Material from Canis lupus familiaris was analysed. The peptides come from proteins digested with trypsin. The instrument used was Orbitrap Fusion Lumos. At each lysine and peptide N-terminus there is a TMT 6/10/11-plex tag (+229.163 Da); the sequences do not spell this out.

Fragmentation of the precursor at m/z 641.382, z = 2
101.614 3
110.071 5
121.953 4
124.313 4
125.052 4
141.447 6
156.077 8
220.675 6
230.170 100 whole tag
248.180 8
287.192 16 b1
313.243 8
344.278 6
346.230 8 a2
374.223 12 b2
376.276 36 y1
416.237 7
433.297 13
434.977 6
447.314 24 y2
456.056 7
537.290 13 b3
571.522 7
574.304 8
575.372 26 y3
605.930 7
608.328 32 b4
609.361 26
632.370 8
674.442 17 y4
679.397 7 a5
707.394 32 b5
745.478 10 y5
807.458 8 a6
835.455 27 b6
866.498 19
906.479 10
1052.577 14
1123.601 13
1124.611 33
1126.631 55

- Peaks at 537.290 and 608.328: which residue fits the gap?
  Observed difference: 71.038. Matching residue: alanine (A). Residue mass: 71.037.

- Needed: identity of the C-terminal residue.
  Lysine, written K.

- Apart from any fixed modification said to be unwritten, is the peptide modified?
  No, there is none to report.

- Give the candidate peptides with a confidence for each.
  GSYAVQAK
Estimated probability: 0.99

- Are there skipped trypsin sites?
  Missed cleavages: none.

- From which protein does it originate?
  Ezrin (EZR, A0A8C0NG72), residues 126 to 133.

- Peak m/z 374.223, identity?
  m/z 374.223, ion b2, the first 2 residues (GS), charge 1+.

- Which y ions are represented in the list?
  y1, y2, y3, y4 and y5.